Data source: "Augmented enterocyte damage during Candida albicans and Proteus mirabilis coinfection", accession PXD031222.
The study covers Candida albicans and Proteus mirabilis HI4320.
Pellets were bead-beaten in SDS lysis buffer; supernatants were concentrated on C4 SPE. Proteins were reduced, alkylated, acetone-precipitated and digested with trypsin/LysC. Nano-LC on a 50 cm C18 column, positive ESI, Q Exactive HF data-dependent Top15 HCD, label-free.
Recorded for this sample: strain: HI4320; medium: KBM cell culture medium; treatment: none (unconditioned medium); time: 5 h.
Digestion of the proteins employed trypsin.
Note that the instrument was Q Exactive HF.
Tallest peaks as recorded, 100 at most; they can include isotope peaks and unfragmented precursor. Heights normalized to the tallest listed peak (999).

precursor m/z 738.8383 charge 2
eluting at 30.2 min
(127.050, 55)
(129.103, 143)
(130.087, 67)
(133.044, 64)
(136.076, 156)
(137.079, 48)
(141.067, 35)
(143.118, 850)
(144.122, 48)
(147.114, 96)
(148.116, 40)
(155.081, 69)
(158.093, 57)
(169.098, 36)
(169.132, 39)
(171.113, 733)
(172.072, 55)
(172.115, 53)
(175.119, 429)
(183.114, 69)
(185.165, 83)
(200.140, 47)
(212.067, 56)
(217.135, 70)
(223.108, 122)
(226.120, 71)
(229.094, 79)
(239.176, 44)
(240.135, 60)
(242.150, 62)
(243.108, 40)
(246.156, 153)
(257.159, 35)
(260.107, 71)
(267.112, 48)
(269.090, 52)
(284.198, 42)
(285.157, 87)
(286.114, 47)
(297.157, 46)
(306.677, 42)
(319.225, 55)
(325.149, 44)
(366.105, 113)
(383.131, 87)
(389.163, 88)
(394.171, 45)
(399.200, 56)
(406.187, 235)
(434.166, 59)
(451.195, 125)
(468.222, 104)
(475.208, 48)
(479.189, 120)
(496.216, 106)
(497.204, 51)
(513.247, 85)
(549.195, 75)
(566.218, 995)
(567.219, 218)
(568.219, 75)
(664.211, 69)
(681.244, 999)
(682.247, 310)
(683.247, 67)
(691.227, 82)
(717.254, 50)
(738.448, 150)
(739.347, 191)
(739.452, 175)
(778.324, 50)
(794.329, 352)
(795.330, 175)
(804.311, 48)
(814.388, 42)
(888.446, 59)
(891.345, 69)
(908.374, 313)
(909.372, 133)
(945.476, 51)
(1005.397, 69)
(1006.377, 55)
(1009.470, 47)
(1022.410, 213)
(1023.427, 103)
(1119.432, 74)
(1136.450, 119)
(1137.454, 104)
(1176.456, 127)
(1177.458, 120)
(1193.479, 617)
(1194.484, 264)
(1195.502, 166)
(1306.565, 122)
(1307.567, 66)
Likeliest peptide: AVIGNNNIDC(cam)C(cam)AR
Conf.: very high
PTMs: carbamidomethylation on C10 and carbamidomethylation on C11
Chemical formula: C57H97N21O21S2
Theoretical neutral mass: 1475.6609 Da
Error: +0.8 ppm
Intensity explained: 68%
Neutral mass: 1475.662 Da
Assigned peaks: 133.044 is imm C(cam), 143.118 is a2, 144.122 is a2 isotope, 158.093 is y1-NH3, 171.113 is b2, 172.072 is internal-GN, 172.115 is b2 isotope, 175.119 is y1, 229.094 is internal-NN, 246.156 is y2, 284.198 is b3, 285.157 is internal-IGN, 286.114 is internal-GNN, 389.163 is y3-NH3, 399.200 is internal-IGNN, 406.187 is y3, 549.195 is y4-NH3, 566.218 is y4, 567.219 is y4 isotope, 568.219 is y4 2nd isotope, 681.244 is y5, 682.247 is y5 isotope, 683.247 is y5 2nd isotope, 794.329 is y6, 795.330 is y6 isotope, 891.345 is y7-NH3, 908.374 is y7, 909.372 is y7 isotope, 1005.397 is y8-NH3, 1022.410 is y8, 1119.432 is y9-NH3, 1136.450 is y9, 1137.454 is y9 isotope, 1176.456 is y10-NH3, 1177.458 is y10-NH3 isotope, 1193.479 is y10, 1194.484 is y10 isotope, 1306.565 is y11, 1307.567 is y11 isotope